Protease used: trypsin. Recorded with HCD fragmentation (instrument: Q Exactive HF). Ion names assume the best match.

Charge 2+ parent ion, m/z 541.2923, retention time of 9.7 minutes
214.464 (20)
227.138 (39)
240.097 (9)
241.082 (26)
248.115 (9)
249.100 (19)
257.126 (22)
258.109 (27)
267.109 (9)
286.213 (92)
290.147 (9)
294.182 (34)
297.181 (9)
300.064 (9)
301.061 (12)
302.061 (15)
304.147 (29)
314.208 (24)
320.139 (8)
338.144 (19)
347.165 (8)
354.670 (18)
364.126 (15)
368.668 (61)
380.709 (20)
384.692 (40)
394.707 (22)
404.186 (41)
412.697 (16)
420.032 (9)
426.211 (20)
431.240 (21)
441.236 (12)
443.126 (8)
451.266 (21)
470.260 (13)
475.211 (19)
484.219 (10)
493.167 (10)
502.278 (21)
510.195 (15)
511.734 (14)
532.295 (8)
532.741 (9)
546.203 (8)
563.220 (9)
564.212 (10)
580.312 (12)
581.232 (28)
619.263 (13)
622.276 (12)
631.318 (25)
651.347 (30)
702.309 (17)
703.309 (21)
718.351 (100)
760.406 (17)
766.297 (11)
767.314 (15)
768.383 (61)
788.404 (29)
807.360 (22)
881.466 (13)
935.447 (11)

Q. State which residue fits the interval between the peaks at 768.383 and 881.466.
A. The gap is 113.083, which matches leucine or isoleucine (L/I), residue mass 113.084.

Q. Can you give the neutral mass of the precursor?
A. (m/z − 1.00728) × 2 = 1080.570 Da.

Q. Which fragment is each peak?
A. a2 (286.213); y6 (768.383); y6^2 (384.692); y2 (294.182); b5 (651.347); b6 (788.404); y5 (631.318); b2 (314.208); b6^2 (394.707); y3 (431.240); y4 (502.278); b3 (451.266); int. HEA (338.144); a6 (760.406); y7 (881.466); y7^2 (441.236); b4 (580.312); b2-17 (297.181); precursor-18^2 (532.295)

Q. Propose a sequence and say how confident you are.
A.
  K[Lactyl]LHEAHFK, high

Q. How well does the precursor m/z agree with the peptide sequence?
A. The computed m/z is 541.2931; the error is therefore -1.5 ppm.

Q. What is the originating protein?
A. Nucleolar and spindle-associated protein 1 (NUSAP1, Q9BXS6), residues 187 to 194.

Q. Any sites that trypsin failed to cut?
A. The peptide contains none.

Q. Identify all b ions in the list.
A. b2, b3, b4, b5 and b6.